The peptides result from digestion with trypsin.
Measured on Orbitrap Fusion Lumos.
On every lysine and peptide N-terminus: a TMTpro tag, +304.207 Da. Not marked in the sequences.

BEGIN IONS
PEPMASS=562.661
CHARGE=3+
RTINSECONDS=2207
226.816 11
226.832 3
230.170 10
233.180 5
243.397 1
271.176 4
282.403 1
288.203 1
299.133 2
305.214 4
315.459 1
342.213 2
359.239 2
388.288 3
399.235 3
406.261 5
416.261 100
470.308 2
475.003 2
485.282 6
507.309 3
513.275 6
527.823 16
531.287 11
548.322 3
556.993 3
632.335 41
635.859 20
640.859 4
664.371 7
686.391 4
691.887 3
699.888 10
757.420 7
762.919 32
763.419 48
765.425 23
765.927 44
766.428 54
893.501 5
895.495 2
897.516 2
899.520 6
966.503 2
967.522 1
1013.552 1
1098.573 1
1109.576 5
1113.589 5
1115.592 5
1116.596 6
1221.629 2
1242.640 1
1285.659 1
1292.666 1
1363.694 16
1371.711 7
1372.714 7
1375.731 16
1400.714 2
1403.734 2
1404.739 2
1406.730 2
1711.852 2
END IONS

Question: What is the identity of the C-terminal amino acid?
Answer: R, that is, arginine.

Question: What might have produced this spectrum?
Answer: TTKDTN(deam)GALR [0.99]

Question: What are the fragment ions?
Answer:
y2 +LR 288.203
y3 +A 359.239
y4 +G 416.261
y5 +N(deam) 531.287
y6 +T 632.335
y9^2 +TKD 640.859
b1 +T 406.261
b2 +T 507.309
b3^2 +K 470.308
b4^2 +D 527.823
b6^2 +TN(deam) 635.859
b7^2 +G 664.371
b8^2 +A 699.888
y2-17 271.176
y3-17 342.213
y4-17 399.235
cleaved tag 305.214